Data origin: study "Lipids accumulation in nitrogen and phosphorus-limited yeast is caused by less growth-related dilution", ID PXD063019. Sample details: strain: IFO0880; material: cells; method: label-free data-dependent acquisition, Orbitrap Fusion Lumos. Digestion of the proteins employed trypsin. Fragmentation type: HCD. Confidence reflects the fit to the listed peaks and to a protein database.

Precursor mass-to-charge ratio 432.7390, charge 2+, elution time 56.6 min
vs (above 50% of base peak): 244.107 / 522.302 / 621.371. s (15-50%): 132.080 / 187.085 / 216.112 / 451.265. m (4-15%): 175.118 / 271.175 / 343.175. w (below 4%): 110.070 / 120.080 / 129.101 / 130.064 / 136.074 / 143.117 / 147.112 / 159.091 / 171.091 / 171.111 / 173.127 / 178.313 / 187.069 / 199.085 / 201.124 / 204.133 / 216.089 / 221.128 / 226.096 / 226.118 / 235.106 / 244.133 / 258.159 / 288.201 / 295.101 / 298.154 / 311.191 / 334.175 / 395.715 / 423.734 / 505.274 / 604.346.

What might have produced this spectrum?
GWVAYLR (confidence 99%)

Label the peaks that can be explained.
175.118 [y(1)] | 288.201 [y(2)] | 451.265 [y(3)] | 522.302 [y(4)] | 621.371 [y(5)] | 311.191 [y(5) 2+] | 244.107 [b(2)] | 343.175 [b(3)] | 271.175 [y(2)-NH3] | 505.274 [y(4)-NH3] | 604.346 [y(5)-NH3] | 395.715 [y(6)-NH3 2+] | 226.096 [b(2)-H2O] | 216.112 [a(2)] | 423.734 [prec-H2O 2+] | 143.117 [int. VA-CO] | 171.111 [int. VA] | 235.106 [int. AY] | 334.175 [int. VAY] | 136.074 [Y immonium] | 159.091 [W immonium]

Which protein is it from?
BY PROTMAP: gi|472587693|gb|EMS25189.1| DNA polymerase phi subunit [Rhodosporidium toruloides NP11] gi|647398750|emb|CDR42965.1| RHTO0S07e05952g1_1 [Rhodosporidium toruloides] (FGENESH: predicted gene_7.177, A0A0K3CL55, Rhodotorula toruloides), residues 464 to 470 (not unique: other genes encoding it, 1).

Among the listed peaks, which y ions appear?
y1, y2, y3, y4 and y5.

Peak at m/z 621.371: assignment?
What appears at m/z 621.371 is y(5), namely the last 5 residues (VAYLR), charge 1+.

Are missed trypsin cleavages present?
The peptide contains none.